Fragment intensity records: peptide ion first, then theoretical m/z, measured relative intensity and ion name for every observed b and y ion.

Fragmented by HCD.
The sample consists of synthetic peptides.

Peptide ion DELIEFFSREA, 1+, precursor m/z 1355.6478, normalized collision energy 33
245.08, 330 (b(2))
358.16, 817 (b(3))
375.20, 80 (y(3))
462.23, 112 (y(4))
471.24, 319 (b(4))
600.29, 427 (b(5))
609.30, 142 (y(5))
747.36, 218 (b(6))
756.37, 830 (y(6))
885.41, 114 (y(7))
894.42, 56 (b(7))
998.49, 35 (y(8))
1111.58, 459 (y(9))
1137.56, 247 (b(9))
1240.62, 999 (y(10))
1266.60, 164 (b(10))

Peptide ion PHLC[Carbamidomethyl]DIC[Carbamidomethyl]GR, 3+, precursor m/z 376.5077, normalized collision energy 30
174.61, 3 (b(3)^2)
175.12, 185 (y(1))
196.59, 23 (y(3)^2)
232.14, 236 (y(2))
235.12, 607 (b(2))
253.13, 5 (y(4)^2)
254.62, 28 (b(4)^2)
312.13, 71 (b(5)^2)
348.20, 109 (b(3))
392.17, 999 (y(3))
505.26, 107 (y(4))
508.23, 74 (b(4))
620.28, 54 (y(5))
623.26, 368 (b(5))
736.34, 18 (b(6))
780.31, 4 (y(6))

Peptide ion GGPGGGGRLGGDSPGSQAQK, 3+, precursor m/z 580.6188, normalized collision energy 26
115.05, 29 (b(2))
147.11, 44 (y(1))
212.10, 104 (b(3))
269.12, 280 (b(4))
326.15, 122 (b(5))
358.19, 243 (y(7)^2)
383.17, 53 (b(6))
401.71, 40 (y(8)^2)
469.73, 40 (b(12)^2)
513.24, 171 (b(13)^2)
618.32, 55 (y(6))
679.34, 71 (y(14)^2)
707.86, 406 (y(15)^2)
715.37, 248 (y(7))
736.37, 946 (y(16)^2)
764.88, 999 (y(17)^2)
766.40, 91 (b(10))
802.41, 72 (y(8))
813.40, 151 (y(18)^2)
938.44, 33 (b(12))
1025.48, 72 (b(13))

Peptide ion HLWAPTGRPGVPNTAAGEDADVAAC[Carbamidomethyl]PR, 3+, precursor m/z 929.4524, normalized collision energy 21
175.12, 24 (y(1))
251.15, 989 (b(2))
272.17, 24 (y(2))
432.20, 23 (y(3))
437.23, 229 (b(3))
503.24, 25 (y(4))
508.27, 384 (b(4))
574.28, 66 (y(5))
586.82, 66 (b(11)^2)
616.27, 17 (y(12)^2)
673.35, 98 (y(6))
778.41, 58 (b(15)^2)
788.37, 33 (y(7))
807.86, 95 (y(16)^2)
813.93, 73 (b(16)^2)
842.44, 26 (b(17)^2)
859.41, 82 (y(8))
906.96, 66 (b(18)^2)
919.49, 27 (b(8))
934.43, 69 (y(19)^2)
964.47, 90 (b(19)^2)
974.44, 54 (y(9))
999.99, 26 (b(20)^2)
1057.51, 108 (b(21)^2)
1140.05, 644 (y(23)^2)
1142.56, 41 (b(23)^2)
1160.50, 45 (y(11))
1172.63, 34 (b(11))
1175.56, 387 (y(24)^2)
1231.54, 56 (y(12))
1258.09, 27 (b(25)^2)
1268.60, 999 (y(25)^2)
1614.72, 23 (y(16))

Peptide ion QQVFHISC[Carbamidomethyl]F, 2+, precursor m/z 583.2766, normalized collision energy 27
166.09, 999 (y(1))
257.12, 183 (b(2))
326.12, 707 (y(2))
356.19, 86 (b(3))
413.15, 234 (y(3))
455.22, 99 (y(7)^2)
526.23, 171 (y(4))
663.29, 234 (y(5))
810.36, 400 (y(6))
909.43, 572 (y(7))

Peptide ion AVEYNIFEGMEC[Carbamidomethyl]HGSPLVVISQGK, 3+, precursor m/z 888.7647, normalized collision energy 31
147.11, 128 (y(1))
171.11, 999 (b(2))
204.13, 347 (y(2))
300.16, 597 (b(3))
332.19, 231 (y(3))
419.22, 700 (y(4))
463.22, 128 (b(4))
532.31, 407 (y(5))
577.26, 119 (b(5))
690.35, 195 (b(6))
730.45, 159 (y(7))
755.89, 170 (y(14)^2)
821.41, 125 (y(15)^2)
849.92, 453 (y(16)^2)
914.44, 560 (y(17)^2)
940.58, 270 (y(9))
987.97, 954 (y(18)^2)
1044.52, 244 (y(19)^2)
1084.64, 214 (y(11))
1101.54, 217 (y(20)^2)
1183.07, 290 (y(21)^2)
1247.59, 139 (y(22)^2)

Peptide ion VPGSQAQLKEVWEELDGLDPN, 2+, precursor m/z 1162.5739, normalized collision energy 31
133.06, 40 (y(1))
197.13, 23 (b(2))
230.11, 999 (y(2))
254.15, 10 (b(3))
341.18, 14 (b(4))
345.14, 269 (y(3))
458.22, 11 (y(4))
469.24, 36 (b(5))
515.25, 26 (y(5))
519.78, 10 (b(10)^2)
540.28, 40 (b(6))
630.27, 22 (y(6))
662.36, 9 (b(12)^2)
668.34, 75 (b(7))
726.88, 24 (b(13)^2)
743.36, 18 (y(7))
781.42, 105 (b(8))
791.40, 54 (b(14)^2)
847.94, 33 (b(15)^2)
872.40, 8 (y(8))
905.45, 59 (b(16)^2)
909.52, 44 (b(9))
933.97, 30 (b(17)^2)
990.51, 16 (b(18)^2)
1001.44, 3 (y(9))
1038.56, 85 (b(10))
1048.02, 71 (b(19)^2)
1096.55, 6 (b(20)^2)
1113.04, 4 (y(20)^2)
1137.63, 124 (b(11))
1187.52, 12 (y(10))
1323.71, 41 (b(12))
1452.75, 30 (b(13))
1581.79, 20 (b(14))
1694.87, 13 (b(15))
1809.90, 11 (b(16))
1866.92, 4 (b(17))
1980.01, 6 (b(18))

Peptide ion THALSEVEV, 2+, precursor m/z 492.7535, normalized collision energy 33
118.09, 751 (y(1))
239.11, 500 (b(2))
247.13, 111 (y(2))
310.15, 699 (b(3))
423.24, 449 (b(4))
510.27, 204 (b(5))
639.31, 999 (b(6))
738.38, 613 (b(7))
867.42, 219 (b(8))

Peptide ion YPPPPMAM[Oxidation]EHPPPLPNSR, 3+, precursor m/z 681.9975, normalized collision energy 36
175.12, 77 (y(1))
261.12, 53 (b(2))
390.72, 42 (y(7)^2)
439.25, 68 (y(8)^2)
473.25, 39 (y(4))
681.34, 999 (y(12)^2)
683.38, 54 (y(6))
729.83, 25 (b(13)^2)
780.44, 121 (y(7))
795.38, 51 (y(14)^2)
843.91, 90 (y(15)^2)
877.49, 307 (y(8))
892.43, 60 (y(16)^2)
1014.55, 25 (y(9))
1589.76, 26 (y(14))

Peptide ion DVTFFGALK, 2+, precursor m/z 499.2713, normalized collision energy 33
147.11, 333 (y(1))
215.10, 381 (b(2))
260.20, 246 (y(2))
316.15, 118 (b(3))
331.23, 95 (y(3))
341.70, 22 (y(6)^2)
388.26, 325 (y(4))
535.32, 711 (y(5))
682.39, 576 (y(6))
783.44, 999 (y(7))

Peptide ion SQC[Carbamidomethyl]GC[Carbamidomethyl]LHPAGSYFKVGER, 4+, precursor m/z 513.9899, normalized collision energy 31
175.12, 112 (y(1))
181.10, 6 (y(3)^2)
216.10, 388 (b(2))
230.63, 13 (y(4)^2)
294.68, 60 (y(5)^2)
304.16, 8 (y(2))
361.18, 229 (y(3))
368.21, 60 (y(6)^2)
376.13, 44 (b(3))
404.21, 88 (y(11)^3)
422.17, 10 (b(7)^2)
449.74, 24 (y(7)^2)
449.90, 33 (y(12)^3)
460.25, 460 (y(4))
470.69, 13 (b(8)^2)
487.59, 16 (y(13)^3)
521.77, 66 (y(9)^2)
540.94, 73 (y(14)^3)
557.29, 101 (y(10)^2)
559.94, 419 (y(15)^3)
588.35, 229 (y(5))
605.81, 890 (y(11)^2)
613.29, 999 (y(16)^3)
674.34, 177 (y(12)^2)
730.89, 43 (y(13)^2)
735.41, 127 (y(6))
810.90, 50 (y(14)^2)
839.41, 54 (y(15)^2)
843.32, 14 (b(7))
898.48, 32 (y(7))
940.38, 27 (b(8))
985.51, 15 (y(8))
1042.53, 63 (y(9))
1113.57, 48 (y(10))
1210.62, 71 (y(11))

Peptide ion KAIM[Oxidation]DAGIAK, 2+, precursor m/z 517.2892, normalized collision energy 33
147.11, 999 (y(1))
200.14, 221 (b(2))
218.15, 355 (y(2))
230.15, 127 (y(5)^2)
459.29, 245 (y(5))
574.32, 121 (y(6))
575.29, 108 (b(5))
703.34, 254 (b(7))
721.35, 137 (y(7))
816.43, 232 (b(8))
834.44, 238 (y(8))
887.47, 230 (b(9))
905.48, 421 (y(9))

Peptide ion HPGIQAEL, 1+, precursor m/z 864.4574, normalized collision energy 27
235.12, 524 (b(2))
460.24, 81 (y(4))
533.28, 86 (b(5))
630.35, 104 (y(6))
727.40, 999 (y(7))
733.36, 168 (b(7))